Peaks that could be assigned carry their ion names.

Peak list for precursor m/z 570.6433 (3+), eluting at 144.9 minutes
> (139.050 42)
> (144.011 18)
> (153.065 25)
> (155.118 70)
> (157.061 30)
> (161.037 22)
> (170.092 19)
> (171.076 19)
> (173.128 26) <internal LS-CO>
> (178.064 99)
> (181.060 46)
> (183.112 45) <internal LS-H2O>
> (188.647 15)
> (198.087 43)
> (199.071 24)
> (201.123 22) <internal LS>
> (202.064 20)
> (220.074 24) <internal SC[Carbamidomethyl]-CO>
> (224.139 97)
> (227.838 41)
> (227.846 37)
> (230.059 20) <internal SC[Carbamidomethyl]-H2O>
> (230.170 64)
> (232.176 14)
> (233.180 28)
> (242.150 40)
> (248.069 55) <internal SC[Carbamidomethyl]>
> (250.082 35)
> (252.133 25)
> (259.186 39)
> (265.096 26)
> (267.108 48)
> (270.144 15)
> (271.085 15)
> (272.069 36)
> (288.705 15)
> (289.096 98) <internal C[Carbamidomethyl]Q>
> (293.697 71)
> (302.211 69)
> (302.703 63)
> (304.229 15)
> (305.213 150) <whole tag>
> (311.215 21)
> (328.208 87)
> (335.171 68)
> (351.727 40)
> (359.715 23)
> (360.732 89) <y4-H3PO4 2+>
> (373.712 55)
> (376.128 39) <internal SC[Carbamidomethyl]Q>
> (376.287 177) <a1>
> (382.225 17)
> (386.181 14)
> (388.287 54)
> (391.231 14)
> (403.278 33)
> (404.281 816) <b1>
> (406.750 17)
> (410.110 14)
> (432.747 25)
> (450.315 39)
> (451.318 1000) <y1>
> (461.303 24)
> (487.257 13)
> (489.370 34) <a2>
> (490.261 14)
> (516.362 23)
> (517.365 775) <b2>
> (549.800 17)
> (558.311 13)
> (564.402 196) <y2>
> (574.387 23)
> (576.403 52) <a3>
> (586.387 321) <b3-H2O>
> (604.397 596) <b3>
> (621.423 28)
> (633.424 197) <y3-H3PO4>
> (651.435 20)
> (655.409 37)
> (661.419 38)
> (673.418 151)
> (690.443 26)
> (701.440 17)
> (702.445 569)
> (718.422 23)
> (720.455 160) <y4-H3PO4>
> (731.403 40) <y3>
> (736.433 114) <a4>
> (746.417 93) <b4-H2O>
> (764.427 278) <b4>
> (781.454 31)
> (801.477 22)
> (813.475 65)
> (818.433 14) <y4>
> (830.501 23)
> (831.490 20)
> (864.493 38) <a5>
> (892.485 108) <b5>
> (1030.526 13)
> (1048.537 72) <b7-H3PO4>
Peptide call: [TMTpro]-VLSC[Carbamidomethyl]QSS[Phospho]LK[TMTpro]
How sure: 90%
Lower-ranked matches: [TMTpro]-VLSC[Carbamidomethyl]QS[Phospho]SLK[TMTpro] [5%]
Modified residues: a TMTpro tag on the N-terminus, carbamidomethylation on C4, phosphorylation on S7 and a TMTpro tag on K9
Elemental formula: C58[13C]14H127N14[15N]4O24PS
Calculated mass: 1708.9080 Da
Mass error: +0.0 ppm
Explained intensity: 65%
Backbone bonds with an ion: 8 of 8
Protein: Sal-like protein 4 (SALL4, Q9UJQ4)
Organism: Homo sapiens
Precursor neutral mass: 1708.908 Da

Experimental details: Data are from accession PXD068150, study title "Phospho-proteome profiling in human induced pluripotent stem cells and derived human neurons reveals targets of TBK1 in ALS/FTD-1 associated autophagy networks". Organism of origin: Homo sapiens. The sample: method: TMTpro 18-plex, Orbitrap HCD MS2. The digestion used trypsin. Fragmentation used: HCD.